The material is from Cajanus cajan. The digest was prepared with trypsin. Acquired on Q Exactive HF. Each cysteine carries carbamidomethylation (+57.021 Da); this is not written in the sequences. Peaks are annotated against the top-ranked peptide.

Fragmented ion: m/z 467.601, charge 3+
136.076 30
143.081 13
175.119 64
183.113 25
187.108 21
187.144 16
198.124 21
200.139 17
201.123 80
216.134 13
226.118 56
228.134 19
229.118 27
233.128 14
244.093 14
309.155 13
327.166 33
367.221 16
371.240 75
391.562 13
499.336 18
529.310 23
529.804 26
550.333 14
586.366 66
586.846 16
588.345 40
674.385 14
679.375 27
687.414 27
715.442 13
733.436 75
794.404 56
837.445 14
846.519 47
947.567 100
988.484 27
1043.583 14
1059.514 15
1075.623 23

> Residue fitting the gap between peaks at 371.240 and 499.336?
Taking the difference yields 128.096, in agreement with lysine (K), residue mass 128.095.

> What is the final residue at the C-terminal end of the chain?
Arginine, written R.

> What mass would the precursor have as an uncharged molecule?
1399.781 Da = 3 × (m/z − 1.00728).

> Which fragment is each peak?
mz,ion
175.119,y1
371.240,y3
499.336,y4
586.366,y5
733.436,y6
367.221,y6(2+)
846.519,y7
947.567,y8
1075.623,y9
586.846,y10(2+)
391.562,y10(3+)
229.118,b2
529.310,y9-H2O(2+)
529.804,y9-NH3(2+)
201.123,a2
198.124,int. PQ-CO
216.134,int. SK
226.118,int. PQ
309.155,int. PQT-H2O
327.166,int. PQT

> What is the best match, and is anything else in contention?
1) VEPQTLFSKPVR (confident, 99%)
Further peaks fit a co-eluting peptide: INLAGHDEYIVR (3+), giving b2 228.134, y4 550.333, y5 679.375, y6 794.404, y8 988.484, y9 1059.514